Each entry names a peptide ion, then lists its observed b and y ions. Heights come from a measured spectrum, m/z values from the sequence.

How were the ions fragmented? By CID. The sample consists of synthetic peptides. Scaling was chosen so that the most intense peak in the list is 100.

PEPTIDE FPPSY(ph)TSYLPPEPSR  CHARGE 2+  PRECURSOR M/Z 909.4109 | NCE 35
359.2037 <4> <y3> | 488.2463 <1> <y4> | 585.2991 <3> <y5> | 672.2429 <3> <b5> | 682.3519 <100> <y6> | 695.3079 <1> <y11^2> | 773.2906 <1> <b6> | 787.3503 <9> <y13^2>
795.4359 <12> <y7> | 835.8767 <13> <y14^2> | 860.3226 <8> <b7> | 958.4993 <2> <y8> | 1023.3859 <6> <b8> | 1045.5312 <3> <y9> | 1136.4700 <63> <b9> | 1146.5790 <4> <y10>
1233.5228 <4> <b10> | 1389.6086 <1> <y11> | 1459.6182 <4> <b12> | 1573.6934 <12> <y13> | 1670.7462 <1> <y14>

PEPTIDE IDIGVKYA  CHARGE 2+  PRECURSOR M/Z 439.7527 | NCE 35
229.1183 <49> <b2> | 253.1183 <10> <y2> | 325.6972 <18> <y6^2> | 342.2024 <19> <b3> | 381.2133 <34> <y3> | 383.2107 <2> <y7^2> | 395.2289 <5> <b7^2> | 399.2238 <5> <b4>
480.2816 <15> <y4> | 498.2922 <20> <b5> | 537.3031 <82> <y5> | 626.3872 <7> <b6> | 650.3872 <100> <y6> | 765.4141 <15> <y7> | 789.4505 <8> <b7>

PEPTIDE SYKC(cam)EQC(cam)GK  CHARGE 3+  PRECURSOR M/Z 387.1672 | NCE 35
204.1343 <2> <y2> | 251.1026 <8> <b2> | 270.1178 <1> <b4^2> | 334.6391 <3> <b5^2> | 364.1649 <7> <y3> | 379.1976 <2> <b3> | 398.6683 <2> <b6^2> | 455.1995 <100> <y7^2>
478.6837 <2> <b7^2> | 492.2235 <5> <y4> | 507.1944 <2> <b8^2> | 536.7311 <13> <y8^2> | 781.2968 <2> <y6>

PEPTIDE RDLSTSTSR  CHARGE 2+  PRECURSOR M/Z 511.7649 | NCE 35
175.1190 <38> <y1> | 262.1510 <3> <y2> | 272.1353 <52> <b2> | 363.1987 <14> <y3> | 376.2009 <7> <y7^2> | 385.2194 <10> <b3> | 424.7090 <7> <b8^2> | 433.7143 <38> <y8^2>
450.2307 <17> <y4> | 472.2514 <55> <b4> | 551.2784 <21> <y5> | 573.2991 <14> <b5> | 638.3104 <21> <y6> | 660.3311 <21> <b6> | 751.3945 <100> <y7> | 761.3788 <38> <b7>
848.4108 <62> <b8> | 866.4214 <48> <y8>

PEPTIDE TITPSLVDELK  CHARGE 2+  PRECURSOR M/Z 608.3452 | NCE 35
215.1390 <19> <b2> | 260.1969 <2> <y2> | 316.1867 <24> <b3> | 450.7555 <11> <y8^2> | 501.2793 <76> <y9^2> | 504.2664 <2> <y4> | 603.3348 <1> <y5> | 712.4240 <1> <b7>
803.4509 <3> <y7> | 900.5037 <81> <y8> | 956.4935 <2> <b9> | 1001.5513 <100> <y9> | 1069.5775 <1> <b10>

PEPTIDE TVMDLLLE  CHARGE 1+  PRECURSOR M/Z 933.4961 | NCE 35
447.1908 <5> <b4> | 487.3126 <1> <y4> | 560.2748 <15> <b5> | 602.3396 <2> <y5> | 673.3589 <74> <b6> | 733.3801 <8> <y6> | 786.4430 <100> <b7>

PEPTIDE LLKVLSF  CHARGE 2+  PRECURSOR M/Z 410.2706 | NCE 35
166.0863 <15> <y1> | 227.1754 <29> <b2> | 227.6730 <3> <b4^2> | 253.1183 <21> <y2> | 355.2704 <1> <b3> | 366.2024 <2> <y3> | 454.3388 <3> <b4> | 465.2708 <3> <y4>
567.4229 <19> <b5> | 593.3657 <100> <y5> | 654.4549 <19> <b6> | 706.4498 <12> <y6>

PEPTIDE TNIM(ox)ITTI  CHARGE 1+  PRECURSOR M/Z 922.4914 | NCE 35
329.1819 <4> <b3> | 476.2173 <28> <b4> | 589.3014 <87> <b5> | 594.3167 <10> <y5> | 690.3491 <73> <b6> | 707.4008 <8> <y6> | 791.3968 <100> <b7>

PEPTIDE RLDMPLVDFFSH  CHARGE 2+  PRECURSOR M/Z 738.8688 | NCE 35
243.1088 <9> <y2> | 390.1772 <6> <y3> | 470.7497 <2> <b8^2> | 516.2599 <100> <b4> | 537.2456 <28> <y4> | 544.2839 <3> <b9^2> | 604.2762 <4> <y10^2> | 613.3126 <1> <b5>
617.8181 <3> <b10^2> | 652.2725 <27> <y5> | 661.3341 <7> <b11^2> | 726.3967 <7> <b6> | 751.3409 <4> <y6> | 825.4651 <28> <b7> | 940.4921 <47> <b8> | 961.4778 <71> <y8>
1087.5604 <15> <b9> | 1092.5183 <2> <y9> | 1207.5452 <3> <y10> | 1234.6289 <31> <b10> | 1321.6609 <24> <b11>